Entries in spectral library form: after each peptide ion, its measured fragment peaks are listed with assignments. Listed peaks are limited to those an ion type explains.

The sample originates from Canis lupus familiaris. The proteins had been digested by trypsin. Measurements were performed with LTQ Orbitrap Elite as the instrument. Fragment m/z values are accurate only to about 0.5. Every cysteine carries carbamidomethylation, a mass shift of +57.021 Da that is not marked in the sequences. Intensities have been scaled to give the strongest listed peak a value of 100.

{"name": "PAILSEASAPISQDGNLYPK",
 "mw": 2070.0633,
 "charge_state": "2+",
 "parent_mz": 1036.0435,
 "mz": [1828.96,1828.02,1809.99,1590.97,1589.91,1461.92,1460.78,1389.77,1303.75,1302.78,1265.77,1232.68,1231.64,1214.62,1021.56,934.52,886.48,841.66,840.54,822.48,769.43,752.50,751.45,692.43,691.49,683.58,682.45,664.40,593.43],
 "abundance": [6,10,4,3,4,2,8,21,13,23,2,38,100,5,10,2,8,2,8,12,4,2,8,2,3,2,6,4,4],
 "label": ["b18 isotope","b18","b18-H2O","y15 isotope","y15","y14 isotope","y14","y13","y12 isotope","y12","b13","y11 isotope","y11","y11-NH3","y9","y8","y17-H2O 2+","b9 isotope","b9","b9-H2O","b8","b8-H2O isotope","b8-H2O","y6 isotope","y6","b7 isotope","b7","b7-H2O","b6-H2O"]}
Match confidence: secure